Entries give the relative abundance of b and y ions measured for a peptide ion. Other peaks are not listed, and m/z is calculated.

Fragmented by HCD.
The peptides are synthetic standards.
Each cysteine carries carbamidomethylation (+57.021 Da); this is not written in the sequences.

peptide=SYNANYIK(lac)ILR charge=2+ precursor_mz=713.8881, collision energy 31
175.119   100.0 y1
251.103   87.6 b2
991.594   85.7 y7
714.487   52.4 y5
601.403   45.3 y4
877.551   40.9 y6
288.203   37.7 y2
1062.631   36.3 y8
365.146   36.1 b3
1176.674   30.9 y9
401.287   20.7 y3
436.183   11.4 b4
550.226   11.1 b5
513.748   6.3 b8++
357.747   3.8 y5++
1026.489   3.3 b8
1252.657   1.3 b10

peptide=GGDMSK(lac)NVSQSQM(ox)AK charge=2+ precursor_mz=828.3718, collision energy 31
795.367   100.0 y7
147.113   43.6 y1
1295.626   30.8 y11
580.276   27.2 y5
894.435   26.4 y8
1008.478   25.6 y9
708.334   25.5 y6
230.077   25.0 b3
648.266   24.1 b6
218.150   15.4 y2
365.185   14.6 y3
431.192   10.4 b8++
448.150   9.3 b5
771.350   8.1 y13++
493.244   6.0 y4
582.253   3.7 b11++

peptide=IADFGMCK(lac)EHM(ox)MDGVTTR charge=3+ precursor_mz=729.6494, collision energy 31
185.128   100.0 b2
300.155   95.9 b3
533.304   79.7 y5
175.119   64.8 y1
779.372   32.0 y7
648.331   26.2 y6
377.214   25.5 y3
447.224   20.3 b4
1063.466   19.6 y9
870.862   17.7 y14++
926.407   17.2 y8
532.237   14.3 y9++
1192.509   14.1 y10
504.245   11.3 b5
696.816   11.3 y11++
463.707   4.9 y8++
596.758   2.8 y10++
1392.625   2.2 y11
1261.534   1.0 b10
905.867   0.7 b15++

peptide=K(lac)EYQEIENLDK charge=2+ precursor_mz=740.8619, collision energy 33
330.166   100.0 b2
147.113   35.2 y1
1151.558   28.4 y9
618.309   14.6 y5
489.267   13.6 y4
262.140   13.2 y2
860.436   11.9 y7
493.229   10.5 b3
988.495   10.4 y8
731.393   10.0 y6
1280.600   6.8 y10
375.224   5.3 y3

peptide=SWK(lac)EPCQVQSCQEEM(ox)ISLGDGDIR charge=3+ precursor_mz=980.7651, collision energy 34
175.119   100.0 y1
832.416   86.3 y8
288.203   75.3 y2
632.300   61.4 y6
474.235   36.8 b3
745.384   30.3 y7

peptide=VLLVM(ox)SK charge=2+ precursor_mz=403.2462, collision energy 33
593.333   100.0 y5
381.180   93.2 y3
213.160   92.4 b2
480.249   69.6 y4
147.113   64.9 y1
234.145   42.0 y2
706.417   22.4 y6
326.244   8.9 b3

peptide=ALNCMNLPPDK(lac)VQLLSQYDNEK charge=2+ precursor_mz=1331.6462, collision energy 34
390.198   100.0 y3
299.171   63.4 b3
883.379   62.9 y7
185.128   60.6 b2
147.113   49.7 y1

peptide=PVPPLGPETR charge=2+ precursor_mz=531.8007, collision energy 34
433.740   100.0 y8++
385.214   33.6 y7++
866.473   29.0 y8
769.420   27.7 y7
559.283   14.1 y5
175.119   12.5 y1
672.367   10.8 y6
276.167   8.9 y2
197.128   7.8 b2
502.262   2.0 y4
294.181   0.7 b3

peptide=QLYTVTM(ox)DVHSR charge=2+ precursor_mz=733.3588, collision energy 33
861.388   100.0 y7
1224.568   87.2 y10
1061.504   65.7 y9
242.150   50.8 b2
960.457   49.0 y8
498.278   47.6 y4
399.210   36.1 y3
405.213   31.8 b3
262.151   30.4 y2
760.341   28.2 y6
613.305   24.8 y5
431.198   22.8 y7++
175.119   21.2 y1
531.256   10.9 y9++
1337.652   8.1 y11
612.788   6.4 y10++
480.732   4.9 y8++
506.261   4.9 b4

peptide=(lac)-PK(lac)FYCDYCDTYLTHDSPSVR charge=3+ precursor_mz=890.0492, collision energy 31
370.197   100.0 b2
175.119   37.7 y1
458.272   16.9 y4
1174.585   12.7 y10
545.304   10.6 y5
898.438   8.8 y8
517.266   7.5 b3
1011.522   6.0 y9
638.320   4.7 y11++
660.331   3.9 y6
587.796   3.9 y10++
170.081   3.5 b1
399.199   2.5 y7++
1275.633   2.4 y11
1390.660   0.8 y12

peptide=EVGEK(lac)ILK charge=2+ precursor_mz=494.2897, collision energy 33
759.461   100.0 y6
147.113   56.3 y1
573.397   39.6 y4
260.197   34.1 y2
373.281   15.8 y3
380.234   7.4 y6++
229.118   7.1 b2
728.383   5.5 b6
286.140   4.3 b3
702.440   4.0 y5
858.529   3.4 y7
429.768   3.4 y7++

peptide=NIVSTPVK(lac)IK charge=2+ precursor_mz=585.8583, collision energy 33
943.582   100.0 y8
228.134   72.9 b2
844.514   71.5 y7
656.434   61.9 y5
460.313   21.6 y3
327.203   17.3 b3
757.482   16.7 y6
147.113   6.6 y1
328.721   5.0 y5++
559.381   3.9 y4
414.235   3.5 b4
260.197   3.4 y2
515.282   2.4 b5
379.245   1.0 y6++